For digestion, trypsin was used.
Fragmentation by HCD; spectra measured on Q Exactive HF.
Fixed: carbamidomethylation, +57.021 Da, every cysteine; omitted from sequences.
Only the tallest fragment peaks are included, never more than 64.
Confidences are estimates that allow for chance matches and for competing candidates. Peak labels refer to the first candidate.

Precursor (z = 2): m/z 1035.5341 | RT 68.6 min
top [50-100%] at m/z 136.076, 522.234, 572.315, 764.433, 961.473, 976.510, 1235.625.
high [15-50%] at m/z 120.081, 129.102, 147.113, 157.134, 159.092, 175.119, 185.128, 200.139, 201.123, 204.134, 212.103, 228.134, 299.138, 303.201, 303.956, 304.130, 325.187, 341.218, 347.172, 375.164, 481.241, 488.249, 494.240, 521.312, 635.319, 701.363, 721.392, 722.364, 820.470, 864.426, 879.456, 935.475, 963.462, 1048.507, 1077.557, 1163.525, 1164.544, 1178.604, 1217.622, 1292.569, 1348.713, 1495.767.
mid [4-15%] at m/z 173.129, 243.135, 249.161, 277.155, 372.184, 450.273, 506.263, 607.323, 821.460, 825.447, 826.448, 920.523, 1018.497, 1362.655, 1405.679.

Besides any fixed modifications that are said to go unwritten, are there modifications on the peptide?
Yes, this peptide carries deamidation on N13.

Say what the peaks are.
Imm-F 120.08, Imm-Y 136.08, a2 173.13, y1 175.12, b2 201.12, internal-PGG 212.10, internal-PGGY 375.16, internal-GYFI 481.24, internal-PGGYF 522.23, internal-PGGYFI 635.32, y6 764.43, y7 879.46, y17(2+) 935.48, y8 976.51, y9 1077.56, y10 1178.60, y11-H2O 1217.62, y11 1235.63, y12 1348.71, y13 1495.77

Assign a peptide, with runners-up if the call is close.
LSPGGYFIGTTPN[Deamidated]SFELIR [near certain]

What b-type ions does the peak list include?
b2.

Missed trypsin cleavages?
Missed sites: 0.

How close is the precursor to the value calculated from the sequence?
The calculated m/z is 1035.5308, so the error is +3.2 ppm.

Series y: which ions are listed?
y1, y6, y7, y8, y9, y10, y11, y12, y13 and y17.